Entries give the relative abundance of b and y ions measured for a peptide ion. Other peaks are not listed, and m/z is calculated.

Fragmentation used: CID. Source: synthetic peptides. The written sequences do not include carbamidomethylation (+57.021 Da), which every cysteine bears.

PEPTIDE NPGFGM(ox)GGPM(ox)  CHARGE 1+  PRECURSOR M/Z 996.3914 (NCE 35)
320.127/200 y3;377.149/500 y4;416.193/200 b4;
524.184/500 y5;581.206/1800 y6;620.250/900 b6;
677.271/900 b7;728.274/1200 y7;734.293/2800 b8;
785.296/6401 y8;831.345/1300 b9;882.348/9999 y9

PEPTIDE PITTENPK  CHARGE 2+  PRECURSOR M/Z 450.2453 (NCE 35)
211.144/1800 b2;244.166/300 y2;312.192/500 b3;
358.208/300 y3;401.719/100 y7(2+);413.239/200 b4;
487.251/200 y4;542.282/200 b5;588.299/1000 y5;
656.325/100 b6;689.346/9999 y6;802.430/700 y7

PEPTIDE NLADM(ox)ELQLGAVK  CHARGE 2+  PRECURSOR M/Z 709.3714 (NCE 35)
228.134/1999 b2;246.181/1200 y2;299.171/1999 b3;
317.218/1200 y3;374.240/3999 y4;414.198/1200 b4;
487.324/4799 y5;502.776/1200 y9(2+);560.289/1200 y10(2+);
561.234/800 b5;595.808/5600 y11(2+);615.382/6401 y6;
652.350/5200 y12(2+);690.276/2800 b6;728.466/3601 y7;
803.360/1999 b7;857.509/3200 y8;931.419/4399 b8;
1004.544/3999 y9;1044.503/3601 b9;1101.525/1200 b10;
1119.571/6801 y10;1172.562/3200 b11;1190.609/9999 y11;
1271.630/3999 b12

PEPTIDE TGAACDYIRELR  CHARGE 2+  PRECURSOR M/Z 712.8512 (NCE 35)
230.114/500 b3;288.203/6498 y2;301.151/500 b4;
417.246/1100 y3;425.251/7099 y6(2+);461.181/200 b5;
482.764/500 y7(2+);504.732/100 b9(2+);562.779/900 y8(2+);
569.253/500 b10(2+);573.347/200 y4;576.208/1899 b6;
598.298/800 y9(2+);625.795/300 b11(2+);633.817/1400 y10(2+);
662.327/700 y11(2+);686.431/400 y5;739.272/200 b7;
849.494/5000 y6;852.356/400 b8;964.521/400 y7;
1008.457/900 b9;1124.552/200 y8;1137.499/9999 b10;
1250.583/2900 b11

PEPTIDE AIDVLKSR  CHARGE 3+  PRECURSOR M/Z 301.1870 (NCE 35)
175.119/100 y1;185.128/1000 b2;262.151/100 y2;
359.216/9999 y6(2+);390.246/300 y3;415.758/1700 y7(2+);
503.330/100 y4

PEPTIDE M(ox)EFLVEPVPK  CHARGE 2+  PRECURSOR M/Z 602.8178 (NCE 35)
244.166/3000 y2;277.085/3401 b2;343.234/200 y3;
424.154/7099 b3;440.287/3798 y4;537.238/5097 b4;
569.329/8398 y5;636.306/4899 b5;668.398/9999 y6;
765.349/2600 b6;781.482/8700 y7;862.401/200 b7;
928.550/8300 y8;961.470/5000 b8;1057.593/500 y9;
1058.523/400 b9

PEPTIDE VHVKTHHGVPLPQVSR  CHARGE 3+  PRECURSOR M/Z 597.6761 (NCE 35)
237.135/1999 b2;283.176/100 b5(2+);293.669/500 y5(2+);
336.203/1300 b3;361.219/100 y3;398.737/500 y7(2+);
420.235/900 b7(2+);448.272/200 y8(2+);448.746/1300 b8(2+);
464.298/300 b4;476.782/500 y9(2+);489.278/1800 y4;
498.280/7299 b9(2+);545.312/1500 y10(2+);546.807/600 b10(2+);
565.346/3000 b5;586.331/3000 y5;603.349/400 b11(2+);
613.841/100 y11(2+);651.875/300 b12(2+);664.365/300 y12(2+);
699.415/200 y6;702.405/800 b6;715.904/300 b13(2+);
728.413/1700 y13(2+);765.439/200 b14(2+);777.947/5000 y14(2+);
796.468/9999 y7;808.955/400 b15(2+);839.464/200 b7;
846.476/200 y15(2+);895.536/400 y8;896.485/300 b8;
952.557/1200 y9;995.553/700 b9

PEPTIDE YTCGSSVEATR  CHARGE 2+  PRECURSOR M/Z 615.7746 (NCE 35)
265.118/1500 b2;276.167/700 y2;347.204/1100 y3;
425.149/700 b3;476.246/2800 y4;482.170/500 b4;
483.719/9999 y9(2+);534.243/1899 y10(2+);569.202/600 b5;
575.315/1600 y5;656.234/200 b6;662.347/2300 y6;
749.379/1700 y7;755.303/300 b7;806.400/5097 y8;
884.345/300 b8;955.383/400 b9;966.431/6498 y9;
1056.430/200 b10;1067.479/200 y10

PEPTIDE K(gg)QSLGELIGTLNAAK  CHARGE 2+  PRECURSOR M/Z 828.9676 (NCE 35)
289.187/300 y3;371.204/2500 b2;394.237/200 y8(2+);
403.230/1200 y4;435.738/200 b7(2+);458.236/900 b3;
492.280/300 b8(2+);515.301/400 y10(2+);516.314/1400 y5;
520.790/300 b9(2+);543.811/400 y11(2+);571.320/2600 b4;
600.353/200 y12(2+);617.362/1300 y6;628.341/1000 b5;
643.869/600 y13(2+);674.383/9999 y7;684.878/400 b12(2+);
707.899/700 y14(2+);720.396/700 b13(2+);755.915/1300 b14(2+);
757.384/2199 b6;787.467/4799 y8;870.468/2800 b7;
900.551/3300 y9;983.552/6298 b8;1029.594/1500 y10;
1040.573/700 b9;1086.615/7402 y11;1141.621/1100 b10;
1199.699/2700 y12;1254.705/900 b11;1286.731/9599 y13;
1368.748/600 b12;1414.790/300 y14;1439.785/800 b13;
1510.822/1000 b14

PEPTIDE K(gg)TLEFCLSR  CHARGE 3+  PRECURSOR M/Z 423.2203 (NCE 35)
172.600/200 b2(2+);175.119/400 y1;188.121/300 y3(2+);
229.142/100 b3(2+);262.151/3999 y2;268.136/2800 y4(2+);
293.663/300 b4(2+);341.671/3601 y5(2+);344.193/1100 b2;
367.198/3300 b5(2+);375.235/9999 y3;406.192/900 y6(2+);
447.213/9198 b6(2+);457.277/700 b3;462.734/1000 y7(2+);
503.755/3601 b7(2+);513.258/200 y8(2+);535.266/4099 y4;
547.271/700 b8(2+);586.320/3100 b4;682.334/800 y5;
733.388/1300 b5;893.419/200 b6

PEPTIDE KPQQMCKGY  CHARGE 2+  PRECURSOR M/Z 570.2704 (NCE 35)
182.081/600 y1;226.155/2700 b2;239.103/2300 y2;
354.214/1200 b3;367.198/1999 y3;387.175/100 b6(2+);
451.223/1100 b7(2+);457.697/300 y7(2+);479.733/6498 b8(2+);
482.272/700 b4;506.223/5000 y8(2+);527.228/1600 y4;
613.313/3000 b5;658.269/1700 y5;773.343/9999 b6;
786.327/1500 y6;901.438/5200 b7;914.386/1300 y7;
1011.439/3798 y8